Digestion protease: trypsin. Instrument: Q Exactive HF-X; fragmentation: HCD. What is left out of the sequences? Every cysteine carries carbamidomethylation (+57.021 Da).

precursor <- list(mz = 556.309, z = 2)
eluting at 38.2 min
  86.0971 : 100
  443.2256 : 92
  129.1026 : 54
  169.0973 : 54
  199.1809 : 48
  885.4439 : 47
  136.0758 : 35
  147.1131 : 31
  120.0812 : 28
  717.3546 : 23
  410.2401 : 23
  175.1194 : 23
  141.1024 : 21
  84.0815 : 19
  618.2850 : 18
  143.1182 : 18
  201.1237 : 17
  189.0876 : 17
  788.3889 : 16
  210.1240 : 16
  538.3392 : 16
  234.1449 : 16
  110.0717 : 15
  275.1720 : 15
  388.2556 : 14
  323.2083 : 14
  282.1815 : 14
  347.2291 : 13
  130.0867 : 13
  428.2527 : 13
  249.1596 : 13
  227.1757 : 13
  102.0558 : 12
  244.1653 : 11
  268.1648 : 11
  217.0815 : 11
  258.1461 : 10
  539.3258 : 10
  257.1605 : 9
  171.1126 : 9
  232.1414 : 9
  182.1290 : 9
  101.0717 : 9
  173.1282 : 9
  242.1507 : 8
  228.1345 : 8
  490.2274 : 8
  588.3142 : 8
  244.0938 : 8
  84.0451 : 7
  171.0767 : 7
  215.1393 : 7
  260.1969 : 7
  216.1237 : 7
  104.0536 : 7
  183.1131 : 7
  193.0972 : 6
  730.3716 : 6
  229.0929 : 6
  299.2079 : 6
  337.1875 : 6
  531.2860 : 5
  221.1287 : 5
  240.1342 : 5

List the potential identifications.
1) IIPAVQEEGR [high, 99%]

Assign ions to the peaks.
{"86.0971": "imm. L/I", "443.2256": "y_8++", "199.1809": "a_2", "885.4439": "y_8", "717.3546": "y_6", "175.1194": "y_1", "618.2850": "y_5", "788.3889": "y_7", "282.1815": "internal IPA", "227.1757": "b_2", "102.0558": "imm. E", "268.1648": "internal PAV", "232.1414": "y_2", "101.0717": "imm. Q", "490.2274": "y_4", "84.0451": "imm. E-H2O"}

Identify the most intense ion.
For m/z 86.0971, the assignment is imm. L/I: the immonium ion of leucine or isoleucine.